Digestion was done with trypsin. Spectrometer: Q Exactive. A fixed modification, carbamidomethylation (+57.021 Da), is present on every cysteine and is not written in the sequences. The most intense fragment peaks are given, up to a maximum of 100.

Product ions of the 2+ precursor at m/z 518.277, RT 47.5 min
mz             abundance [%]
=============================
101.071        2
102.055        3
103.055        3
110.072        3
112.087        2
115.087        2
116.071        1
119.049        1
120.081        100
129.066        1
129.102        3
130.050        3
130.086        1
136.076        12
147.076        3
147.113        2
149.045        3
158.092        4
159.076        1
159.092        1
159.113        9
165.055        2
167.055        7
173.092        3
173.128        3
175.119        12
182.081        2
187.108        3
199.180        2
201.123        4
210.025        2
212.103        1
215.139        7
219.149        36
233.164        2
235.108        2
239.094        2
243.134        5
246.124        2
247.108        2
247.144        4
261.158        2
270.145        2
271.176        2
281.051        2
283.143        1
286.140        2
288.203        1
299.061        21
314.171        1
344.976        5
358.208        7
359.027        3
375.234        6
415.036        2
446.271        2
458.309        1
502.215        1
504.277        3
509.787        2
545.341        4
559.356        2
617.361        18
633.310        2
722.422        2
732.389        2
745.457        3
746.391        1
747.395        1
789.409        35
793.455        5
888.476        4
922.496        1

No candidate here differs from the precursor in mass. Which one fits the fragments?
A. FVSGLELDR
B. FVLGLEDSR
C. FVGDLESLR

Best fit: C

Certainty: 0.99
Ions assigned:
y1 +R	175.119
y2 +L	288.203
y3 +S	375.234
y4 +E	504.277
y5 +L	617.361
y6 +D	732.389
y7 +G	789.409
y8 +V	888.476
b2 +FV	247.144
y1-NH3	158.092
y2-NH3	271.176
y3-NH3	358.208
a2	219.149
internal-SL-CO	173.128
internal-SL	201.123
internal-LE-CO	215.139
internal-LE	243.134
internal-GDL	286.140
Imm-E	102.055
Imm-R-NH3	112.087
Imm-F	120.081